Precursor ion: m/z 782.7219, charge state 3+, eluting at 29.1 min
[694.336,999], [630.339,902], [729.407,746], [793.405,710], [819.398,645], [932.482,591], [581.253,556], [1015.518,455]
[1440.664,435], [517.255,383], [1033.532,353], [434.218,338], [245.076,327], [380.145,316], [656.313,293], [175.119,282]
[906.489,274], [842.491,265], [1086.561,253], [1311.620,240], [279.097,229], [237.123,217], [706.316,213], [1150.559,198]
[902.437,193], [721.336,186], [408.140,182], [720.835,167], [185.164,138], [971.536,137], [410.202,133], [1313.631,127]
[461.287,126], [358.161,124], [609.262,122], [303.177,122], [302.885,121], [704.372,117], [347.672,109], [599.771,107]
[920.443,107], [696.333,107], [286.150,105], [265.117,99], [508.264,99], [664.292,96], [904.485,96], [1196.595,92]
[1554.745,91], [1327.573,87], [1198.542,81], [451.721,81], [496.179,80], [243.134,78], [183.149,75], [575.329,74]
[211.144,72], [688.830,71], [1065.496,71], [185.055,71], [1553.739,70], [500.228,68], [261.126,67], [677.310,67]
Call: IPIHNEDITYDELVLM[+15.9949]MQR
Certainty: 0.95
Lower-ranked matches: IPIHNEDITYDELVLMM[+15.9949]QR (confidence 0.05)
Positional isomers that this scan does not fully resolve.
Modifications: oxidation on M16
Calculated mass: 2345.1396 Da
Bond coverage: 16 of 18
Residues the ladder does not order: I1-P2, I3-H4
Annotated peaks for the leading candidate:
- 175.119: y1
- 183.149: a2
- 211.144: b2
- 237.123: internal TY-CO
- 243.134: internal EL
- 245.076: internal ED
- 261.126: internal LM[+15.9949]
- 265.117: internal TY
- 279.097: internal YD
- 286.150: y2-NH3
- 303.177: y2
- 347.672: y5++
- 358.161: internal EDI
- 380.145: internal TYD
- 408.140: internal YDE
- 410.202: b7++
- 434.218: y3
- 461.287: b4
- 496.179: internal HNED
- 508.264: b9-H2O++
- 517.255: y4-CH4SO
- 575.329: b5
- 581.253: y4
- 630.339: y5-CH4SO
- 656.313: b11++
- 677.310: y5-NH3
- 694.336: y5
- 704.372: b6
- 706.316: internal PIHNED
- 720.835: b12++
- 721.336: b12++ isotope
- 729.407: y6-CH4SO
- 793.405: y6
- 819.398: b7
- 842.491: y7-CH4SO
- 904.485: a8
- 906.489: y7
- 932.482: b8
- 971.536: y8-CH4SO
- 1015.518: b9-H2O
- 1033.532: b9
- 1086.561: y9-CH4SO
- 1150.559: y9
- 1196.595: b10
- 1311.620: b11
- 1313.631: y10
- 1440.664: b12
- 1553.739: b13
- 1554.745: b13 isotope

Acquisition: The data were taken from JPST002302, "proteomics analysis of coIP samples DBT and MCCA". Source species: Mus musculus. Conditions of this sample: treatment: IgG control pull-down. Protein cleavage by trypsin. Mass spectrometer: Q Exactive. Fragmentation method: HCD.